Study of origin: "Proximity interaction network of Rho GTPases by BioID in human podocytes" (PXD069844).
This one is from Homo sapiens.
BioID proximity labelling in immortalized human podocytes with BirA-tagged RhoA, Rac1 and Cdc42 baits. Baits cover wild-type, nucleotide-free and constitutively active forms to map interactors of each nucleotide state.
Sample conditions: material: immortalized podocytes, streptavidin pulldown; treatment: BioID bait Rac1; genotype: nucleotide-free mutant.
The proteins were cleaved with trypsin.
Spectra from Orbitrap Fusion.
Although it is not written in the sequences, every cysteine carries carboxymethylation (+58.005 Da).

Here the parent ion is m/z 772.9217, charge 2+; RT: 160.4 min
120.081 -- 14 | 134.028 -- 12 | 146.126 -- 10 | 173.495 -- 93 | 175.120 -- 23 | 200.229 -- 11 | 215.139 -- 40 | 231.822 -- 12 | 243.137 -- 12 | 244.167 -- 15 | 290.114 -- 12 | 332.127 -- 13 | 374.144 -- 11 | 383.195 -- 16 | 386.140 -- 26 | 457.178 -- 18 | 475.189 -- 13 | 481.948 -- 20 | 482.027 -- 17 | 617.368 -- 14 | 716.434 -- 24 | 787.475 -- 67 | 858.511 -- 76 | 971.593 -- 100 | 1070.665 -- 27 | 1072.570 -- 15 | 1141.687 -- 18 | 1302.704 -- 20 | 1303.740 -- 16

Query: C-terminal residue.
Arginine, R.

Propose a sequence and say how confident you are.
#1 EICAVLAAVTEVIR - 99%

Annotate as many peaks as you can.
y1 +R = 175.12; y5 = 617.37; y6 +V = 716.43; y7 +A = 787.48; y8 +A = 858.51; y9 +L = 971.59; y10 +V = 1070.67; y11 +A = 1141.69; y12 +C = 1302.70; b2 +EI = 243.14; b4 +CA = 475.19; b3-H2O = 386.14; b4-H2O = 457.18; a2 = 215.14; internal-CAV = 332.13

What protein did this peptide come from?
RRP12-like protein (RRP12, Q5JTH9), residues 123 to 136.

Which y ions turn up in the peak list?
y1, y5, y6, y7, y8, y9, y10, y11 and y12.

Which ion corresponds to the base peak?
m/z 971.593 is assigned as y9, that is, the last 9 residues (LAAVTEVIR), charge 1+.

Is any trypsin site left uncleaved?
Missed sites: 0.